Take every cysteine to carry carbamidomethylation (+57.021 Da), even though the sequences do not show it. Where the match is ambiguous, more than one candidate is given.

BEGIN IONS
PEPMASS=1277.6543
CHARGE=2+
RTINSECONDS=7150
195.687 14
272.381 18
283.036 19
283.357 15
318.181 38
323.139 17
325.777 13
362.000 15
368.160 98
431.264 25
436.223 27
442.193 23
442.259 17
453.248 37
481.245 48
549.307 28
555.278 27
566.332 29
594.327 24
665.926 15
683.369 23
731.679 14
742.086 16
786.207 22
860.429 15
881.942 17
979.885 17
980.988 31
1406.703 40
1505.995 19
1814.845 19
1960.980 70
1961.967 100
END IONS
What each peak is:
y12	1406.703
y17	1960.980
y17++	980.988
b3	368.160
b4	481.245
b5	594.327
a4	453.248
a5	566.332
internal GFL	318.181
internal GFLL	431.264
internal PESQ	442.193
internal PESQI	555.278
internal PESQIK	683.369
y17 isotope	1961.967
Sequence: YGFLLPESQIKPTCEETMLAVK
Confidence in the match: possible
Observed mass: 2553.294 Da

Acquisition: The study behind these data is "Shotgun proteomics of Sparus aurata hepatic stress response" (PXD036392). Origin (species): Sparus aurata. Sample details: material: liver; trial: net handling; time: 45 days. Cleaved with trypsin. MS used: Q Exactive.